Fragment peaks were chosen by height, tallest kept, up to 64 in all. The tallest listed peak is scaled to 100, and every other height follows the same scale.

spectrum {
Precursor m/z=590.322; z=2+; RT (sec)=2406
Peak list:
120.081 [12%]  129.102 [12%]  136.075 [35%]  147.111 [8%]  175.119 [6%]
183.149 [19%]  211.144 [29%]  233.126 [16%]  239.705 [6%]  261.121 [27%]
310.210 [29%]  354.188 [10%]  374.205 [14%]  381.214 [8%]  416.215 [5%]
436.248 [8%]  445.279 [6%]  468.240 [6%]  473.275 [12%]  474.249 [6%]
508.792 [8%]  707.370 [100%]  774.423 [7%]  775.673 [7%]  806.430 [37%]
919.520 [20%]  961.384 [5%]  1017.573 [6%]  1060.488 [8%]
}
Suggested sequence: YPIVPAASFSK [99%]
PTMs: none; Formula: C57H86N12O15; Theoretical neutral mass: 1178.6336 Da; Bonds covered: 7 of 10; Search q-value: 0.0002; From protein: UV radiation resistance-associated gene protein-like (CELE_Y34B4A.2, A7DT33); Position in protein: 226-236; Precursor neutral mass: 1178.629 Da; Order taken from the database: P5-A7, F9-S10
Explained peaks: 120.08 [imm. F], 129.10 [y1-H2O], 136.08 [imm. Y], 147.11 [y1], 183.15 [PI-CO internal], 211.14 [PI internal], 233.13 [a2], 261.12 [b2], 310.21 [PIV internal], 354.19 [y7++], 374.21 [b3], 381.21 [y3], 445.28 [a4], 468.24 [y4], 473.28 [b4], 508.79 [y10++], 707.37 [y7], 806.43 [y8], 919.52 [y9]

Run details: Sample source (organism): Caenorhabditis elegans. Conditions of this sample: material: embryos; treatment: heat stress (26 °C); extract: GFP-Trap immunoprecipitation. The digesting enzyme was trypsin. Run on Orbitrap Exploris 480, fragmented with HCD.